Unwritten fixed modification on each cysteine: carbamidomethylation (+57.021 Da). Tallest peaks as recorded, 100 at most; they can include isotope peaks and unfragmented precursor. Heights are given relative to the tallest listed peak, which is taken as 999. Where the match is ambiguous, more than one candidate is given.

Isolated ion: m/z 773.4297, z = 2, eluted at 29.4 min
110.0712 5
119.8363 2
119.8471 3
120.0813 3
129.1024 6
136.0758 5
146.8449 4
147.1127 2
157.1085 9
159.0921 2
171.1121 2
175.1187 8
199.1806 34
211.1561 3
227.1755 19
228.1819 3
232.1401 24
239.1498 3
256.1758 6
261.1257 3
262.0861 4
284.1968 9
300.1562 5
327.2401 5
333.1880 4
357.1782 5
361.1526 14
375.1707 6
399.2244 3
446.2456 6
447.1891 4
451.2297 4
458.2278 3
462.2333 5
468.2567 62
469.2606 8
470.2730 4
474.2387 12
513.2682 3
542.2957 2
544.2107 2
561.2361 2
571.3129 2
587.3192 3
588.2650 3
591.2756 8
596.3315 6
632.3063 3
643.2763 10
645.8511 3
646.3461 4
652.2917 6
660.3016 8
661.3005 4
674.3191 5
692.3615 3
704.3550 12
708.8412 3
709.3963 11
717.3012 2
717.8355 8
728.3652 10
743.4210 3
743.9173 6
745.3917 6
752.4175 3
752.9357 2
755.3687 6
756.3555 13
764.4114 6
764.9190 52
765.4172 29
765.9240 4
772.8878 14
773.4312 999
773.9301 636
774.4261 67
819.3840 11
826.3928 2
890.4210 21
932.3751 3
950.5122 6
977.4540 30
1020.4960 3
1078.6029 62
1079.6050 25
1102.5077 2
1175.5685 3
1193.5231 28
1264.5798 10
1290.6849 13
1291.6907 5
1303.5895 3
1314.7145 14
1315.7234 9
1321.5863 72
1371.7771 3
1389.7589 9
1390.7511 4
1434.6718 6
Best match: RVPDKPFVVFEGR
Conf.: 0.99
Modified residues: none; Monoisotopic mass: 1544.8463 Da; Error: -1.0 ppm; Intensity explained: 79%; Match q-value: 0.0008; Observed mass: 1544.845 Da; Residues the ladder does not order: P3-D4, P6-V8, V9-E11
Fragment assignments: 175.1187 -> y1; 232.1401 -> y2; 950.5122 -> y8; 1078.6029 -> y9; 1290.6849 -> y11; 645.8511 -> y11 2+; 1389.7589 -> y12; 256.1758 -> b2; 468.2567 -> b4; 470.2730 -> b8 2+; 1314.7145 -> b11; 157.1085 -> y1-H2O; 239.1498 -> b2-NH3; 451.2297 -> b4-NH3; 228.1819 -> a2; 764.9190 -> prec-NH3 2+; 773.4312 -> prec 2+; 120.0813 -> imm. F; 469.2606 -> b4 13C; 765.4172 -> prec-NH3 2+ 13C; 765.9240 -> prec-NH3 2+ 13C2; 773.9301 -> prec 2+ 13C; 774.4261 -> prec 2+ 13C2; 1079.6050 -> y9 13C; 1291.6907 -> y11 13C; 1315.7234 -> b11 13C; 1390.7511 -> y12 13C
Probable co-eluting peptide: ILGADTSADLEETGR (2+), giving 227.1755 -> b2; 284.1968 -> b3; 333.1880 -> y3; 462.2333 -> y4; 591.2756 -> y5; 704.3550 -> y6; 819.3840 -> y7; 890.4210 -> y8; 977.4540 -> y9; 1193.5231 -> y11; 1321.5863 -> y13; 1434.6718 -> y14

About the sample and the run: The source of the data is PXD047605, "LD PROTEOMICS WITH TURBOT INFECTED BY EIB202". Organism(s): Scophthalmus maximus. Sample conditions: material: liver lipid droplets; time: 48 hours post-injection; treatment: PBS injection (control). Cleavage enzyme: trypsin. Measured on Q Exactive HF (HCD).